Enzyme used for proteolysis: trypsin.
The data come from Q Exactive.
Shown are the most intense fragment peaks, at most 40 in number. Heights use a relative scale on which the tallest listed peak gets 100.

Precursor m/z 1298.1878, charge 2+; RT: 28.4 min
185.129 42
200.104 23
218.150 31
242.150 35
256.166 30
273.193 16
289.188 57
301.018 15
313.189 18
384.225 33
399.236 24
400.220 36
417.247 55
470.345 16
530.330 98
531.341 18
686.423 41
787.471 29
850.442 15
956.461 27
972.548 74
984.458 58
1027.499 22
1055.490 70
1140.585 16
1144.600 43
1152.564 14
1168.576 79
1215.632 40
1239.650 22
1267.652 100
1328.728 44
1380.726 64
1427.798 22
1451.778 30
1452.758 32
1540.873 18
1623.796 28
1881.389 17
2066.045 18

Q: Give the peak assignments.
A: 218.150 [y2]; 289.188 [y3]; 417.247 [y4]; 530.330 [y5]; 686.423 [y7]; 787.471 [y8]; 972.548 [y10]; 1144.600 [y12]; 1215.632 [y13]; 1328.728 [y14]; 1427.798 [y15]; 1540.873 [y16]; 185.129 [b2]; 256.166 [b3]; 384.225 [b4]; 984.458 [b10]; 1055.490 [b11]; 1168.576 [b12]; 1267.652 [b13]; 1380.726 [b14]; 1451.778 [b15]; 1623.796 [b17]; 2066.045 [b22]; 399.236 [y4-H2O]; 400.220 [y4-NH3]; 956.461 [a10]; 1027.499 [a11]; 1140.585 [a12]; 1239.650 [a13]; 200.104 [internal AQ]; 242.150 [internal LQ]; 313.189 [internal LAQ]

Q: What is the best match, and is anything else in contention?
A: {"ALAQFSGGDHALVIAGDGQTGVLQAAK": "confident"}

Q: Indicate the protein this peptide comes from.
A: Large ribosomal subunit protein uL4 (rplD, A0A0K2G9L7), residues 142 to 168.

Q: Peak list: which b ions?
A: b2, b3, b4, b10, b11, b12, b13, b14, b15, b17 and b22.